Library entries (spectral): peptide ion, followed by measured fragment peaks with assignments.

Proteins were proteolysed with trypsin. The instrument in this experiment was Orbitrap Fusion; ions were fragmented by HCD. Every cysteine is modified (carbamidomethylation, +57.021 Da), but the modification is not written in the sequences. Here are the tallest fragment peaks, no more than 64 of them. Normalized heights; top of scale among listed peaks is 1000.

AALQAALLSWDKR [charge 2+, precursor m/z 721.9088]
(126.091 m/z, 169),
(129.102 m/z, 394),
(130.086 m/z, 168),
(136.076 m/z, 722),
(143.081 m/z, 143) "b2",
(147.113 m/z, 295),
(157.133 m/z, 167),
(159.092 m/z, 359) "W immonium",
(172.108 m/z, 140),
(173.128 m/z, 150),
(173.465 m/z, 252),
(175.119 m/z, 515) "y1",
(176.107 m/z, 218),
(185.128 m/z, 166),
(185.165 m/z, 157),
(199.180 m/z, 304),
(200.103 m/z, 201),
(201.123 m/z, 432),
(211.144 m/z, 180),
(214.118 m/z, 191),
(215.139 m/z, 476),
(221.128 m/z, 301),
(227.175 m/z, 223),
(229.118 m/z, 165),
(230.113 m/z, 264),
(231.113 m/z, 335),
(232.140 m/z, 239),
(242.150 m/z, 568),
(243.134 m/z, 348),
(244.093 m/z, 153),
(249.123 m/z, 187),
(256.165 m/z, 221) "b3",
(303.214 m/z, 780) "y2",
(313.187 m/z, 158) "internal ALQ",
(358.161 m/z, 664),
(359.170 m/z, 307),
(377.182 m/z, 151),
(384.224 m/z, 232) "b4",
(390.234 m/z, 144),
(455.261 m/z, 182) "b5",
(548.303 m/z, 220),
(585.819 m/z, 186) "y10-NH3(2+)",
(616.377 m/z, 323),
(657.356 m/z, 139),
(691.352 m/z, 410) "y5",
(715.445 m/z, 247),
(732.424 m/z, 152),
(783.508 m/z, 442),
(804.435 m/z, 498) "y6",
(847.450 m/z, 396),
(897.549 m/z, 204),
(917.518 m/z, 508) "y7",
(958.485 m/z, 175),
(975.509 m/z, 389),
(988.549 m/z, 1000) "y8",
(993.557 m/z, 277),
(994.560 m/z, 414),
(1059.588 m/z, 962) "y9",
(1062.593 m/z, 542),
(1064.594 m/z, 295),
(1113.538 m/z, 139),
(1187.648 m/z, 321) "y10",
(1190.652 m/z, 155),
(1203.616 m/z, 298)
Estimated confidence: high, 99%

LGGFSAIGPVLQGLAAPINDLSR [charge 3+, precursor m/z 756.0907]
(157.133 m/z, 46) "internal AI-CO",
(159.091 m/z, 66),
(163.111 m/z, 52),
(169.133 m/z, 67),
(171.112 m/z, 56) "b2",
(173.460 m/z, 478),
(173.470 m/z, 90),
(175.118 m/z, 81) "y1",
(183.149 m/z, 105) "internal PI-CO",
(185.128 m/z, 44) "internal AI",
(185.164 m/z, 66) "internal VL-CO",
(186.087 m/z, 51) "internal QG",
(187.143 m/z, 59),
(201.123 m/z, 96) "internal LS",
(211.143 m/z, 56) "internal PI",
(213.159 m/z, 48) "internal VL",
(228.133 m/z, 67) "b3",
(229.118 m/z, 55) "internal DL",
(242.149 m/z, 114) "internal LQ",
(254.149 m/z, 77) "internal GPV",
(263.139 m/z, 55),
(272.171 m/z, 64),
(299.171 m/z, 81) "internal LQG",
(347.207 m/z, 103),
(367.233 m/z, 80) "internal IGPV",
(368.192 m/z, 46),
(375.234 m/z, 65) "y3",
(407.723 m/z, 234) "y7(2+)",
(409.731 m/z, 64),
(495.292 m/z, 113) "internal PVLQG",
(505.276 m/z, 68) "a6",
(515.262 m/z, 51) "b6-H2O",
(533.270 m/z, 126) "b6",
(552.314 m/z, 70),
(599.333 m/z, 87),
(604.304 m/z, 109) "y5",
(628.344 m/z, 58) "b7-H2O",
(646.354 m/z, 180) "b7",
(682.313 m/z, 51),
(703.375 m/z, 46) "b8",
(717.386 m/z, 71) "y6",
(736.435 m/z, 65),
(743.382 m/z, 44),
(781.384 m/z, 53),
(814.439 m/z, 1000) "y7",
(817.449 m/z, 156),
(818.453 m/z, 277),
(820.460 m/z, 173),
(857.468 m/z, 57),
(885.476 m/z, 338) "y8",
(888.484 m/z, 52),
(889.490 m/z, 103),
(899.494 m/z, 155) "b10",
(956.513 m/z, 367) "y9",
(960.526 m/z, 152),
(1012.580 m/z, 113) "b11",
(1025.509 m/z, 59),
(1069.600 m/z, 45) "y10",
(1126.615 m/z, 151) "y11",
(1129.645 m/z, 45),
(1130.628 m/z, 69),
(1132.636 m/z, 58),
(1197.658 m/z, 244) "b13",
(1202.673 m/z, 52)
Estimated confidence: high, 99%

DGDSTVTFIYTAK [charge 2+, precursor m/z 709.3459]
(126.091 m/z, 259),
(129.102 m/z, 854) "y1-H2O",
(130.086 m/z, 252) "y1-NH3",
(136.075 m/z, 1000) "Y immonium",
(143.118 m/z, 336),
(145.097 m/z, 158),
(147.112 m/z, 476) "y1",
(159.091 m/z, 191),
(171.112 m/z, 203),
(173.055 m/z, 220) "b2",
(173.092 m/z, 195),
(173.128 m/z, 227),
(173.463 m/z, 270),
(175.119 m/z, 549),
(183.112 m/z, 212),
(183.149 m/z, 186),
(185.164 m/z, 336),
(186.087 m/z, 217),
(187.144 m/z, 456),
(193.097 m/z, 182),
(197.128 m/z, 163),
(199.180 m/z, 757),
(200.139 m/z, 218) "y2-H2O",
(201.123 m/z, 381) "y2-NH3",
(213.159 m/z, 212),
(215.139 m/z, 365),
(216.097 m/z, 186),
(226.082 m/z, 192),
(227.175 m/z, 428),
(228.134 m/z, 264),
(229.118 m/z, 233),
(240.134 m/z, 183),
(244.092 m/z, 299),
(244.165 m/z, 172),
(249.160 m/z, 184),
(261.157 m/z, 185),
(268.165 m/z, 507),
(288.082 m/z, 295) "b3",
(312.155 m/z, 265),
(319.197 m/z, 186) "y3",
(330.166 m/z, 208),
(334.155 m/z, 160),
(440.141 m/z, 175),
(482.261 m/z, 291) "y4",
(510.751 m/z, 189),
(547.320 m/z, 162),
(632.384 m/z, 878),
(662.361 m/z, 258),
(675.390 m/z, 322),
(680.319 m/z, 199),
(707.386 m/z, 205),
(742.412 m/z, 160) "y6",
(749.397 m/z, 167),
(843.461 m/z, 459) "y7",
(862.414 m/z, 167),
(863.401 m/z, 187),
(942.526 m/z, 328) "y8",
(970.566 m/z, 301),
(976.483 m/z, 369),
(979.493 m/z, 194),
(1077.516 m/z, 431),
(1107.543 m/z, 170),
(1190.600 m/z, 207),
(1222.574 m/z, 289)
Estimated confidence: high, 99%